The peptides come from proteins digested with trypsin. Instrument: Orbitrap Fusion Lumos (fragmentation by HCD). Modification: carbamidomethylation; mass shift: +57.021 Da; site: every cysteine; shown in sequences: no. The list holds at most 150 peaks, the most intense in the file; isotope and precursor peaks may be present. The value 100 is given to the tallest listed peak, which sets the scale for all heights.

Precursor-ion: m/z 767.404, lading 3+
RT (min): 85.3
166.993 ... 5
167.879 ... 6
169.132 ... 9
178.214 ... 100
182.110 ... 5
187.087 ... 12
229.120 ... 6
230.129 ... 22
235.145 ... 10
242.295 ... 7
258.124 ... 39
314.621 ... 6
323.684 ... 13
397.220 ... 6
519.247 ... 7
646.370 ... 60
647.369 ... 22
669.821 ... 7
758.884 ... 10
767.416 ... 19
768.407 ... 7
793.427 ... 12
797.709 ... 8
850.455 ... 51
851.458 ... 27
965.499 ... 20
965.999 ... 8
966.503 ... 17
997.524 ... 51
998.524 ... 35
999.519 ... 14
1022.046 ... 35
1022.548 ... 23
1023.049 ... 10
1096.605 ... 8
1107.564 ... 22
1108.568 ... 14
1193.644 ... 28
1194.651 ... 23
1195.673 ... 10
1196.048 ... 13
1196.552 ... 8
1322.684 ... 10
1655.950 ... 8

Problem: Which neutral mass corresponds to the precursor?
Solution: Subtract 1.00728 from the m/z and multiply the result by 3: 2299.190 Da.

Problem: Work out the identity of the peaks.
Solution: 646.370 y5+, 323.684 y5++, 793.427 y6+, 397.220 y6++, 850.455 y7+, 997.524 y8+, 1193.644 y10+, 1322.684 y11+, 965.499 y15++, 1022.046 y16++, 258.124 b2+, 1107.564 b8+, 230.129 a2+, 229.120 internal-VE, 647.369 y5+ isotope, 851.458 y7+ isotope, 965.999 y15++ isotope, 966.503 y15++ 2nd isotope, 998.524 y8+ isotope, 999.519 y8+ 2nd isotope, 1022.548 y16++ isotope, 1023.049 y16++ 2nd isotope, 1108.568 b8+ isotope, 1194.651 y10+ isotope

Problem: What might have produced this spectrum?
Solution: AWLK(+114.04)EHVEPVFGFPQFVR, 0.99

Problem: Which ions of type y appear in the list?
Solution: y5, y6, y7, y8, y10, y11, y15 and y16.

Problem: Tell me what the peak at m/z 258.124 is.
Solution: The peak at m/z 258.124 is the ion b2+, which here means the first 2 residues (AW), charge 1+.

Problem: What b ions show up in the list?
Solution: b2 and b8.

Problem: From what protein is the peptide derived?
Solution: Ribonuclease H2 subunit A (RNASEH2A, O75792), residues 218 to 235.